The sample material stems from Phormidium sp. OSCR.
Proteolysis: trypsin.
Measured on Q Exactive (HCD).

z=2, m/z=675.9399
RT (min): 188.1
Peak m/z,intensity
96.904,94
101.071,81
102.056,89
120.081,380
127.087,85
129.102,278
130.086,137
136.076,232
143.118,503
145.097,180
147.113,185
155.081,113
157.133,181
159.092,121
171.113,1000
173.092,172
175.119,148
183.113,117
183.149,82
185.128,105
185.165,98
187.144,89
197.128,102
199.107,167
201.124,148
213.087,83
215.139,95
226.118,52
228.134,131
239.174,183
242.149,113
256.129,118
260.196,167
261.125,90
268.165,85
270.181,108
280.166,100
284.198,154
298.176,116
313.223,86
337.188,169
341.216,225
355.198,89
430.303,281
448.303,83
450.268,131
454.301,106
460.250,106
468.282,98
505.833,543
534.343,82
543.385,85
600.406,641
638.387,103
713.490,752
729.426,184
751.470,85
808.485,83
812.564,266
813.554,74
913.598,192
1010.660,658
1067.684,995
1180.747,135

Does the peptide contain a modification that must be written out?
No, none to report.

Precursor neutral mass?
1349.865 Da [(m/z − 1.00728) × 2].

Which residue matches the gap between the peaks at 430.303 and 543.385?
Gap: 113.082 | Match: leucine or isoleucine (L/I) | Residue mass: 113.084

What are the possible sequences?
VAIGPTVIGIGILK
Estimated probability: 0.99

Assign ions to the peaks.
127.087 internal GP-CO, 129.102 y1-H2O, 130.086 y1-NH3, 143.118 a2, 147.113 y1, 155.081 internal GP, 157.133 internal AI-CO, 171.113 b2, 183.113 internal TV-H2O, 185.128 internal AI, 199.107 internal PT, 201.124 internal TV, 228.134 internal GIG, 242.149 internal AIG, 256.129 internal GPT, 260.196 y2, 268.165 internal IGP, 270.181 internal VIG, 280.166 internal PTV-H2O, 284.198 b3, 298.176 internal PTV, 313.223 a4, 341.216 b4, 355.198 internal GPTV, 430.303 y4, 448.303 y9-H2O^2, 468.282 internal PTVIG, 505.833 y10^2, 534.343 y11^2, 543.385 y5, 600.406 y6, 638.387 b7, 713.490 y7, 751.470 b8, 808.485 b9, 812.564 y8, 913.598 y9, 1010.660 y10, 1067.684 y11, 1180.747 y12

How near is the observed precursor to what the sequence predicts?
The computed m/z is 675.9396; the error is therefore +0.5 ppm.

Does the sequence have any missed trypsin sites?
Missed cleavages: none.